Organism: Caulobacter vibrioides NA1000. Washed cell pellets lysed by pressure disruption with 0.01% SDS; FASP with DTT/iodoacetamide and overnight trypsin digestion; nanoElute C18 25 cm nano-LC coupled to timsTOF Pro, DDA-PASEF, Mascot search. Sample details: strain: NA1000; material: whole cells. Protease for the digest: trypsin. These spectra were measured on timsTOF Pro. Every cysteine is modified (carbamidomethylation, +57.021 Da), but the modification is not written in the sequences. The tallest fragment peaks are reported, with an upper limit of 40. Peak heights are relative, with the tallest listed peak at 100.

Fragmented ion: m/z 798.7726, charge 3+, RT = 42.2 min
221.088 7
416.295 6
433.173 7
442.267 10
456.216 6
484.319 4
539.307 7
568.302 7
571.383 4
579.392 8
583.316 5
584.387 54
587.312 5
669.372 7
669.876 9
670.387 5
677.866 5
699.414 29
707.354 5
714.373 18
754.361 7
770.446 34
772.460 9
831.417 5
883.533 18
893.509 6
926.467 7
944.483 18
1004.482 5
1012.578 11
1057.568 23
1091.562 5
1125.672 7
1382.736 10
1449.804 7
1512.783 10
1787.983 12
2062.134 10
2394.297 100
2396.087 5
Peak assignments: y3+ 416.295; y5+ 584.387; y6+ 699.414; y7+ 770.446; y8+ 883.533; y8++ 442.267; y9+ 1012.578; y10+ 1125.672; y12++ 669.372; y16+ 1787.983; b2+ 221.088; b9+ 944.483; b10+ 1057.568; b13+ 1382.736; b9-H2O+ 926.467; p+ 2394.297; y12++ iso1 669.876
Proposed peptide: GYLSVSHSILPDIEIADPALKR (firm)
Calculated monoisotopic mass: 2393.2955 Da | Precursor error: +0.2 ppm | Backbone bonds with an ion: 11 of 21 | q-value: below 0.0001 | Protein match: Inosine-uridine nucleoside N-ribohydrolase (CCNA_02005, A0A0H3C7Y5) | Protein's organism: Caulobacter vibrioides | Order not shown by the fragments: G1-Y2, L3-S6, H7-I9, P11-D12, P18-A19, L20-R22